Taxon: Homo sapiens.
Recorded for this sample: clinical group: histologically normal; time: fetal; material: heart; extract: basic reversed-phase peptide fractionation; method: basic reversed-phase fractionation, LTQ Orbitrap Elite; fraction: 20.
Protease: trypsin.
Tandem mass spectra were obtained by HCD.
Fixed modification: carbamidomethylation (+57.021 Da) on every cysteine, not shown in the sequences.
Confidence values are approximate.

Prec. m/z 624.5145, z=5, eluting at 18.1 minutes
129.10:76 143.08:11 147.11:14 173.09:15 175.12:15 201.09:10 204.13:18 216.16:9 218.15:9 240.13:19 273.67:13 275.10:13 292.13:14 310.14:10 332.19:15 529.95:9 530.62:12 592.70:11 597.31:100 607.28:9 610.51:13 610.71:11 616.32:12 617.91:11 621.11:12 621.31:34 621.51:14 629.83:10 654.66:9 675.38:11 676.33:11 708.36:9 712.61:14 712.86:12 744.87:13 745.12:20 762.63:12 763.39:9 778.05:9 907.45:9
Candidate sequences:
* AAEKQMKDKQDEEQRLKEEEEDKKR | 90%
Calculated mass: 3117.5361 Da | Mass error: +0.0 ppm | Matched intensity: 21% | Bonds covered: 7 of 24 | From protein: Calreticulin (CALR, P27797) | Precursor neutral mass: 3117.536 Da
What each peak is: {"175.12": "y1", "216.16": "y3 2+", "273.67": "y4 2+", "675.38": "y5", "529.95": "y12 3+", "778.05": "y18 3+", "143.08": "b2", "621.11": "p-NH3 5+", "621.31": "p-NH3 5+ isotope", "621.51": "p-NH3 5+ 2nd isotope"}